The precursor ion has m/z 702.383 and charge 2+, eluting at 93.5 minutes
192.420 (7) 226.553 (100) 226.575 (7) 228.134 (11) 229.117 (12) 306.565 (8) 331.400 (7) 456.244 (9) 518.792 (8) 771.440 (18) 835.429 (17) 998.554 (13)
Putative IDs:
1. IDINIDALLTM(ox)R | 90%
Elemental formula: C60H106N16O20S | Explained intensity: 26% | Bond coverage: 3 of 11 | From protein: L-threonine 3-dehydrogenase (SAMN02745226_01148, A0A1M7SQS2) | Species: Fervidobacterium gondwanense | Measured neutral mass: 1402.751 Da | Order taken from the database: I1-D2, I3-N4, D6-R12
Peaks accounted for:
192.420 (7)[n/a] 226.553 (100)[n/a] 226.575 (7)[n/a] 228.134 (11)[n/a] 229.117 (12)[b2] 306.565 (8)[n/a] 331.400 (7)[n/a] 456.244 (9)[b4] 518.792 (8)[n/a] 771.440 (18)[y7-64] 835.429 (17)[y7] 998.554 (13)[n/a]

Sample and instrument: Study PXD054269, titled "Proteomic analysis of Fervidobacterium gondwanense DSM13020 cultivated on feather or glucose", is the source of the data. The sample derives from Fervidobacterium gondwanense DSM 13020. Protein digestion was performed with trypsin. The measurements were made on Orbitrap Exploris 480.